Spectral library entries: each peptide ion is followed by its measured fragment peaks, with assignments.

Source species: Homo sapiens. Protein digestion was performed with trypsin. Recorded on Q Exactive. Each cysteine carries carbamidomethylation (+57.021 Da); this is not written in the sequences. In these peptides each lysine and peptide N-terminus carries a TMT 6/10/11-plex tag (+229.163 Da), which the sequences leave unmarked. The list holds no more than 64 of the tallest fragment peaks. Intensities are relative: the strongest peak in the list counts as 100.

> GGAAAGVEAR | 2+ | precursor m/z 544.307
110.0708 7
112.0869 12 imm(R-17)
114.0657 8
115.0862 8
116.0704 13
155.0808 6
157.0968 5 internal GV
158.0922 36 y1-17
158.1357 7
159.1326 5
173.0916 5
175.1186 62 y1
175.1562 14
176.1593 29
188.1592 25
200.1028 4 internal GAA
229.1288 20 y2-17
230.1698 87 intact tag
246.1556 80 y2
259.1963 6 a1
283.1391 5
287.1910 10 b1
299.1708 4 internal AAGV
300.1665 4
316.2182 8 a2
340.1613 12
344.2115 10 b2
373.7151 5
375.1990 6 y3
376.2752 24
382.2289 10
382.7219 5
387.2548 15 a3
391.2343 6
415.2490 24 b3
446.2755 5
446.6070 14
452.2830 7
452.6160 5
455.2930 5
458.2899 12 a4
477.3229 9
486.2866 38 b4
487.3089 5
529.3308 5 a5
531.2883 4 y5
557.3237 30 b5
574.3746 38
581.3409 5
581.8349 9
590.3452 10
599.3542 7
602.3258 5 y6
614.3445 100 b6
673.3636 6 y7
685.4169 23 a7
713.4129 27 b7
801.4205 5 y9
814.4635 5 a8
842.4540 16 b8
858.4432 15
912.4502 12
929.4784 41
930.4743 60
Certainty: 0.99

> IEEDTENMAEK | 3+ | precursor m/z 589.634
110.0710 11
116.0700 5
120.0805 16
133.0424 6
136.0753 14
153.0654 7
156.1015 14
158.0918 6
170.0439 6
170.0918 7
173.1490 8
175.1185 18
175.1556 5
186.1521 6
198.0754 9
199.0710 9
211.0088 7
213.0863 8 internal TE-18
218.0951 5
226.0816 8
227.0654 7
230.1695 100 intact tag
231.0966 5 internal TE
241.0813 19 internal EE-18
248.1800 4
259.0913 8 internal EE
282.1075 5
300.2025 5
315.2583 17 a1
330.1296 4
343.2532 29 b1
345.1968 4 y4-18^2+
359.2118 8
376.2745 93 y1
430.2491 5
444.3017 6 a2
447.3125 5
459.2390 6
472.2955 31 b2
487.3054 14 y2-18
489.3583 7
505.3167 75 y2
537.3159 6
573.3432 8 a3
576.3538 60 y3
601.3379 23 b3
644.3796 6
689.3287 5
702.3860 5
707.3932 8 y4
711.3708 5
716.3641 77 b4
717.3100 9
773.3867 6
789.4166 10 a5
799.4002 21 b5-18
817.4115 26 b5
821.4370 4 y5
918.4573 11 a6
928.4432 7 b6-18
946.4537 26 b6
1032.5016 4 a7
1060.4957 18 b7
1086.5120 9
Certainty: 0.99

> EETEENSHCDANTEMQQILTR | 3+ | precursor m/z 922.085
110.0711 100 imm(H)
133.0428 5 imm(C(cam))
136.0753 7
158.0920 6 y1-17
170.0806 7
173.1494 6
175.1186 29 y1
179.0922 4
198.0760 17
225.0977 7 internal SH
227.1026 6
230.1700 29 intact tag
233.1278 6
259.1397 4 y2-17
260.1056 5 internal MQ
276.1656 6 y2
298.0973 5 internal HC
331.2174 5 a1
343.2536 5
359.2126 10 b1
376.2750 14
389.2505 8 y3
409.1719 10
413.1245 5 internal HCD
460.2600 4 a2
472.2890 4
488.2559 16 b2
502.3338 5 y4
561.7476 4
570.7544 9
579.2675 8
586.3331 4
589.3020 13 b3
593.2635 5 b8^2+
593.7657 5 b8^2+ M+1
601.7795 4
630.3930 7 y5
670.3334 5
690.3508 7 a4
718.3452 22 b4
729.8779 5
730.7958 8 b10^2+
758.4531 6 y6
819.3964 4 a5
847.3879 22 b5
889.4939 10 y7
933.4337 6 a6
938.8766 5
941.5173 4
960.4268 4
961.4277 20 b6
1018.5319 9 y8
1020.4630 13 a7
1030.4508 12 b7-18
1048.4612 19 b7
1119.5864 8 y9
1233.6211 9 y10
1304.6619 12 y11
1330.6721 9
1419.6912 5 y12
1579.7144 4 y13
1580.7141 7 y13 M+1
2006.0979 4
2277.2563 4
Certainty: 0.99

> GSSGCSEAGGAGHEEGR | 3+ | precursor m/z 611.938
110.0711 41 imm(H)
111.0549 6
112.0504 97
112.0863 7 imm(R-17)
116.0161 8
116.0703 6
133.0429 13 imm(C(cam))
136.0616 64
139.0497 7
152.0565 100
153.0404 12
158.0920 9 y1-17
167.0550 7
167.0922 8
175.1188 17 y1
193.0492 9
195.0873 11
199.0710 10
208.0711 10
217.0815 8
230.1697 19 intact tag
232.1400 25 y2
239.0949 10
250.6363 12
267.1080 9
285.0099 16
286.0091 7
287.0063 8
287.1913 7 b1
299.0608 9
301.0587 8
306.0481 15
314.1453 8 y5^2+
328.6633 6
348.0708 12
352.1726 8
355.0694 13
357.0667 16
361.1829 16 y3
374.2236 10 b2
380.1673 7
420.0799 10
420.9933 6
433.2609 6 a3
443.2440 13 b3-18
461.2550 24 b3
490.2251 21 y4
490.2817 6 a4
518.2766 42 b4
535.3030 14
587.2980 31
627.2836 11 y5
650.3119 28 a5
678.3072 29 b5
684.3041 18 y6
737.3431 17 a6
747.3267 16 b6-18
765.3380 20 b6
812.3648 9 y8
866.3835 12 a7
869.3831 24 y9
894.3832 16 b7
940.4207 21 y10
1069.4691 6 y11
Certainty: 0.99

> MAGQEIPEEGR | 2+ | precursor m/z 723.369
110.0711 9
112.0867 8 imm(R-17)
115.0863 9
116.0701 5
142.0970 5
158.0921 16 y1-17
169.0603 10
171.0759 8
175.1186 42 y1
175.1557 7
176.1592 10
188.1592 18
199.1077 7
210.0249 16
226.0815 9
227.1017 11
228.1123 6
230.1696 100 intact tag
232.1399 17 y2
256.1077 6
257.1601 6
274.1866 46
281.1238 6
299.1345 6
309.1177 6
327.1291 16
327.1452 5
330.2327 11
333.2149 13 a1
356.1440 6 internal PEE
358.2278 23
361.1825 14 y3
361.2102 14 b1
376.2747 15
378.1399 31
386.1660 6 internal AGQE
396.1502 18
432.2465 9 b2
433.2963 31
467.1866 11
471.3118 9
489.2697 5 b3
506.2960 5
518.2562 5
527.2458 5
548.3229 12
570.2496 10 y5-17
587.2764 12 y5
589.3300 6 a4
599.3699 15
600.3636 6
617.3271 18 b4
676.3790 8
700.3601 10 y6
718.3729 11 a5
746.3677 36 b5
747.4199 9
848.4645 11
859.4527 8 b6
1014.4869 5 y9
1085.5145 9 y10
1270.5789 6
1287.6094 13
1288.6005 26
Certainty: 0.99